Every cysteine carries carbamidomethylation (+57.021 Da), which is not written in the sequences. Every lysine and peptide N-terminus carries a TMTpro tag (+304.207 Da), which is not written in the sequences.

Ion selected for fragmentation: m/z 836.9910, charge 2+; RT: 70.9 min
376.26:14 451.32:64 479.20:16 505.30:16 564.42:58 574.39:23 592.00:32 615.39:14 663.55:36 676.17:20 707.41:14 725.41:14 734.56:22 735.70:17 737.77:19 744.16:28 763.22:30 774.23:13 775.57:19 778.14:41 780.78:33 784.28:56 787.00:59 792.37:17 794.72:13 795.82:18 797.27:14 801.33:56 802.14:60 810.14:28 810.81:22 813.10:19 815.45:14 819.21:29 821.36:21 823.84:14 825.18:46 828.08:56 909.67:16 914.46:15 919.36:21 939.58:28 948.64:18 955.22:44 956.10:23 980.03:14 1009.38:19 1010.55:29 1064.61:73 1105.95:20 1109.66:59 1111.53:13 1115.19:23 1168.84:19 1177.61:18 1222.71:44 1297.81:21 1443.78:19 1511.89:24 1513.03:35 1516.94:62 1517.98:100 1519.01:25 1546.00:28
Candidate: AEGYDVAVIK
Est. probability: 0.99
Modifications: only the fixed ones
Elemental formula: C64[13C]14H127N13[15N]4O22
Calculated mass: 1671.9693 Da
Mass error: -1.1 ppm
Explained intensity: 27%
Backbone bonds with an ion: 7 of 9
Ion assignments: 451.32 is y1; 1109.66 is b8; 564.42 is y2; 828.08 is precursor-H2O 2+; 1222.71 is b9; 663.55 is y3; 1010.55 is b7; 939.58 is b6; 734.56 is y4; 1297.81 is y9; 1168.84 is y8; 948.64 is y6; 505.30 is b2; 725.41 is b4; 376.26 is b1; 707.41 is b4-H2O

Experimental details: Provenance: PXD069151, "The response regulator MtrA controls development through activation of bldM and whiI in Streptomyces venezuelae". The sample was obtained from Streptomyces venezuelae. Sample conditions: strain: NRRL B-65442; material: mycelium from agar colonies; time: 5 days; mixed channels: wild type and mtrA deletion, each on MYM agar and R2YE agar; genome: NZ_CP018074.1. Proteolysis: trypsin. Precursors were fragmented using CID; instrument: Orbitrap Eclipse. MS2 resolution: low (0.5 m/z tolerance).